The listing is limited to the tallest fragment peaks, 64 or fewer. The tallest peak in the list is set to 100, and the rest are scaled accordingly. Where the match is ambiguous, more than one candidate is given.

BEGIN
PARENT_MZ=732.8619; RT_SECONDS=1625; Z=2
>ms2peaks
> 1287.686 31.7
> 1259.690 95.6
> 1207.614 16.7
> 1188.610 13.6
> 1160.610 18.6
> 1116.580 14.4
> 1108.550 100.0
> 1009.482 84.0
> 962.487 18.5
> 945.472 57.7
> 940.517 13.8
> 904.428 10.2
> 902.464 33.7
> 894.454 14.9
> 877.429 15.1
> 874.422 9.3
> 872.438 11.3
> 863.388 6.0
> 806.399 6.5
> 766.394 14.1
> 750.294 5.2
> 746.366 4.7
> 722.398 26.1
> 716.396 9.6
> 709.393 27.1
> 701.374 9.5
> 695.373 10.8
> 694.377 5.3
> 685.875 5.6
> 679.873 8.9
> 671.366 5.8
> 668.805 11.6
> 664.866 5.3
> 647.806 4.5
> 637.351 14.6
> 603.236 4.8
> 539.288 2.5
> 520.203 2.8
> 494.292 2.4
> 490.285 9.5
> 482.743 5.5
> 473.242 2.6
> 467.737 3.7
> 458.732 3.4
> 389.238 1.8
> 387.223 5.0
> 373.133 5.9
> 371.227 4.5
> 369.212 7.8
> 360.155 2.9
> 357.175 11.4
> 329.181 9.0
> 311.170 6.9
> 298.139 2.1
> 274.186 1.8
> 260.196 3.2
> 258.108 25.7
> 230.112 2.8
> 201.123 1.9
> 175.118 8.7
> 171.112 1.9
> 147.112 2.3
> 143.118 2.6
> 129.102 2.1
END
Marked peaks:
y1+ +K	147.112
y2+ +I	260.196
y3+ +E	389.238
y4+ +T	490.285
y5+ +F	637.351
y6+ +E	766.394
y7+ +Q	894.454
y8+ +D	1009.482
y9+ +V	1108.550
y10+ +V	1207.614
b3+ +ADA	258.108
b4+ +V	357.175
y1-H2O+	129.102
y3-H2O+	371.227
y7-NH3+	877.429
a3+	230.112
a4+	329.181
internal-DQE	373.133
internal-DQEF	520.203
Ranked matches:
* ADAVVDQEFTEIK [99%]
Mods: none
Chemical formula: C64H101N15O24
Matched intensity: 38%
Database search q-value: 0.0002
Order not fixed by the main ion series: A1-A3

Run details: This one is from Polytomella sp. SAG 198.80. The sample: strain: SAG 198.80; material: cells; medium: HBP medium with butyrate (1 gC/L); time: exponential growth phase. Digestion enzyme: trypsin. MS instrument: Q Exactive HF.